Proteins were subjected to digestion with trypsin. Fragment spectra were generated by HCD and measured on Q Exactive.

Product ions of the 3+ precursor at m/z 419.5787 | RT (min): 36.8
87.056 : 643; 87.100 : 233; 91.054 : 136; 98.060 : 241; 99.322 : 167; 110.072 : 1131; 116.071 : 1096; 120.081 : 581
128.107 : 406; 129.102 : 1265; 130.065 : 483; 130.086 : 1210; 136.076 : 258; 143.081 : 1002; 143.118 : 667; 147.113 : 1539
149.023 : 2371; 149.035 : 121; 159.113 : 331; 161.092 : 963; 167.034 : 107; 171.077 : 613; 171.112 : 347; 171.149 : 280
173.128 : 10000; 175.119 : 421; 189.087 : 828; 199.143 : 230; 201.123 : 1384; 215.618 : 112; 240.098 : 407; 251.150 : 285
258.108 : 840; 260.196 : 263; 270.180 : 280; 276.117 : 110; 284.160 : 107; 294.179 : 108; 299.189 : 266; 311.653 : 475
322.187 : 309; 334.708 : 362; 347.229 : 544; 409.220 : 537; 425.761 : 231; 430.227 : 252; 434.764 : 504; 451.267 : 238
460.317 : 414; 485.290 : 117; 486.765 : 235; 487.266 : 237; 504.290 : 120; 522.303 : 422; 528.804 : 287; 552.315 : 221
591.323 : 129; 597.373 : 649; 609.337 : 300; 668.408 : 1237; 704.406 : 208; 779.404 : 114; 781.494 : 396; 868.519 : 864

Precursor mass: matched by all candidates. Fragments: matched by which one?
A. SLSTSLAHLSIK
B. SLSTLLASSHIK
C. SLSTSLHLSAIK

Answer: A
Matched b and y ions per candidate: 14 for A, 7 for B and 10 for C.

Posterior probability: 0.99
Identified fragments: {"imm. H": 110.072, "y1-H2O": 129.102, "y1-NH3": 130.086, "y1": 147.113, "int(ST-CO)": 161.092, "int(ST-H2O)": 171.077, "a2": 173.128, "int(ST)": 189.087, "b2": 201.123, "int(HL)": 251.150, "int(STS-H2O)": 258.108, "y2": 260.196, "int(STS)": 276.117, "y5^2": 299.189, "int(LAH)": 322.187, "y6^2": 334.708, "y3": 347.229, "int(SLAH)": 409.220, "y8-H2O^2": 425.761, "y8^2": 434.764, "int(HLSI)": 451.267, "y4": 460.317, "y9^2": 485.290, "y10^2": 528.804, "y5": 597.373, "y6": 668.408, "b8-H2O": 779.404, "y7": 781.494, "y8": 868.519}